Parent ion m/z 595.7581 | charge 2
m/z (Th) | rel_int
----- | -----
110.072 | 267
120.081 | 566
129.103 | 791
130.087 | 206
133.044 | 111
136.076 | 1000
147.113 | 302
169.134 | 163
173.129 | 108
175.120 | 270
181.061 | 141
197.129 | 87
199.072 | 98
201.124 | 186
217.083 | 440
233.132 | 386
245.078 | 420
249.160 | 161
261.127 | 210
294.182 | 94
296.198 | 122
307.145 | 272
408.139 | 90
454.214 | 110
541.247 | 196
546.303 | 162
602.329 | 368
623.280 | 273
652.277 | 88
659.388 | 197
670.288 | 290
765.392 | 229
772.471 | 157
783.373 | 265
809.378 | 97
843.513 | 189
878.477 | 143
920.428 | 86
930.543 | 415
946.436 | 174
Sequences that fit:
- DEYLESFC[Carbamidomethyl]K, 0.99
Mods: carbamidomethylation on C8
Elemental formula: C52H75N11O19S
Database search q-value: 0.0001
Protein: Coiled-coil domain-containing protein 80 (CCDC80, Q76M96)
Residues: 643-651
Protein's organism: Homo sapiens
Observed mass: 1189.502 Da
Residues the ladder does not order: D1-E2
Ion assignments:
| m/z | ion |
|---|---|
| 120.08 | immonium F |
| 129.10 | y1-18 |
| 130.09 | y1-17 |
| 133.04 | immonium C(cam) |
| 136.08 | immonium Y |
| 147.11 | y1 |
| 217.08 | a2 |
| 245.08 | b2 |
| 307.15 | y2 |
| 408.14 | b3 |
| 454.21 | y3 |
| 541.25 | y4 |
| 652.28 | y5-18 |
| 670.29 | y5 |
| 783.37 | y6 |
| 946.44 | y7 |

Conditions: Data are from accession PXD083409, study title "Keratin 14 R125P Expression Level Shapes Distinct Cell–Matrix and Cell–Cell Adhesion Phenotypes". Source organism: Homo sapiens. Digestion: trypsin. Analysis was carried out on Q Exactive HF.